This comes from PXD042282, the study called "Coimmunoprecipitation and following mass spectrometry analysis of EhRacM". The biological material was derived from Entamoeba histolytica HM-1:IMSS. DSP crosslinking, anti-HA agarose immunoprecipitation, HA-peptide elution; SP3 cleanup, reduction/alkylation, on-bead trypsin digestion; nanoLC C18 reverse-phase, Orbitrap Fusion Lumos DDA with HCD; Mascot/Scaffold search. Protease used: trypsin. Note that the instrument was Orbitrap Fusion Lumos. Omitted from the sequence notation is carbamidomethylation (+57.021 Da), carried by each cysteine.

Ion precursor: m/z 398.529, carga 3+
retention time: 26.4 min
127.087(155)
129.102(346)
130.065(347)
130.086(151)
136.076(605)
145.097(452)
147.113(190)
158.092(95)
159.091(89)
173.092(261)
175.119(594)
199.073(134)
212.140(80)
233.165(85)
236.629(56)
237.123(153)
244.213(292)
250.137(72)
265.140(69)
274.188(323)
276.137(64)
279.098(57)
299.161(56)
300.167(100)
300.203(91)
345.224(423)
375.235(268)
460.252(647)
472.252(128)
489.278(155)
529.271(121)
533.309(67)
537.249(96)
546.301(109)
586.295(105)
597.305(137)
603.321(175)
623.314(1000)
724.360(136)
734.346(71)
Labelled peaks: 175.12 (y1), 274.19 (y2), 375.24 (y3), 489.28 (y4), 546.30 (y5), 603.32 (y6), 276.14 (b2), 158.09 (y1-17), 472.25 (y4-17), 236.63 (y4-17^2), 529.27 (y5-17), 265.14 (y5-17^2), 586.30 (y6-17), 212.14 (b2-64), 159.09 (W immonium)
Candidate peptides:
1. M[Oxidation]KWEGGNTVR: 99%
Modified residues: oxidation on M1 | Chemical formula: C50H80N16O16S | Bonds covered: 7 of 9 | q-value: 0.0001 | From protein: Alpha-1,4 glucan phosphorylase (EHI_096830, C4LWJ2) | Taxon: Entamoeba histolytica | Precursor neutral mass: 1192.565 Da | Residues whose order the peaks leave open: M1-K2, W3-E4
Probably mixed in: ATYDAVR/2 at m/z 398.20, with 173.09 (b2), 345.22 (y3), 460.25 (y4), 623.31 (y5), 724.36 (y6)